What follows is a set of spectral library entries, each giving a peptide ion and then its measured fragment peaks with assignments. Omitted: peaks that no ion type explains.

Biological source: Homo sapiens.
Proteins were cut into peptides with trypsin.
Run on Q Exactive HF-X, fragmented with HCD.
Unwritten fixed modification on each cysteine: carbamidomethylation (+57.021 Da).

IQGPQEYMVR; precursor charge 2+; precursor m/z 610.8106
155.083 84 <int. GP>,
175.120 209 <y1>,
225.125 191 <b2-17>,
242.149 356 <b2>,
299.173 72 <b3>,
405.229 115 <y3>,
453.222 100 <y7-17(2+)>,
461.726 150 <y7(2+)>,
545.264 194 <y9-18(2+)>,
568.290 180 <y4>,
697.333 89 <y5>,
825.404 88 <y6>,
922.436 161 <y7>,
979.471 1000 <y8>,
1090.500 130 <y9-17>
Confidence in the match: confident, 99%

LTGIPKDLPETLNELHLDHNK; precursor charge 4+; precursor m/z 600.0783
110.072 238 <imm H>,
129.103 612 <y1-18>,
130.087 129 <y1-17>,
147.113 126 <y1>,
187.145 1000 <a2>,
215.140 682 <b2>,
226.156 412 <int. PK>,
254.150 336 <b3-18>,
261.156 415 <y2>,
272.161 175 <b3>,
341.182 319 <int. PKD>,
382.196 192 <y6(2+)>,
398.215 337 <y3>,
454.265 434 <int. IPKD>,
513.243 221 <y4>,
520.598 285 <y13(3+)>,
560.287 157 <y9(2+)>,
626.323 243 <y5>,
639.330 155 <y16(3+)>,
671.687 997 <y17(3+)>,
680.359 122 <int. PKDLPE>,
723.360 138 <y12-17(2+)>,
725.412 184 <b7>,
728.383 227 <y19(3+)>,
731.869 140 <y12(2+)>,
732.365 181 <y12(2+) iso1>,
762.069 241 <y20(3+)>,
763.388 421 <y6>,
771.385 237 <y13-18(2+)>,
771.889 340 <y13-17(2+)>,
780.396 829 <y13(2+)>,
836.931 207 <y14(2+)>,
838.496 175 <b8>,
876.464 113 <y7>,
894.452 325 <y15(2+)>,
958.495 155 <y16(2+)>,
1007.033 295 <y17(2+)>,
1119.552 109 <y9>
Confidence in the match: confident, 99%

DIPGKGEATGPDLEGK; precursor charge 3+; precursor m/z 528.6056
129.103 212 <y1-18>,
130.088 37 <y1-17>,
147.113 64 <y1>,
186.125 93 <y2-18>,
201.125 1000 <a2>,
204.136 154 <y2>,
229.120 124 <b2>,
283.179 75 <int. PGK>,
315.170 32 <y3-18>,
327.170 26 <int. ATGP>,
329.674 74 <y6(2+)>,
333.179 35 <y3>,
446.263 59 <y4>,
452.568 35 <y14(3+)>,
454.735 30 <b10-18(2+)>,
469.245 36 <int. PGKGE>,
540.280 44 <int. PGKGEA>,
561.292 45 <y5>,
601.310 53 <y12(2+)>,
629.818 47 <y13(2+)>,
658.343 79 <y6>,
669.342 39 <y14-18(2+)>,
669.842 54 <y14-17(2+)>,
678.349 341 <y14(2+)>,
715.362 85 <y7>,
816.411 41 <y8>,
887.455 37 <y9>,
908.457 35 <b10-18>,
1073.524 79 <y11>
Confidence in the match: confident, 99%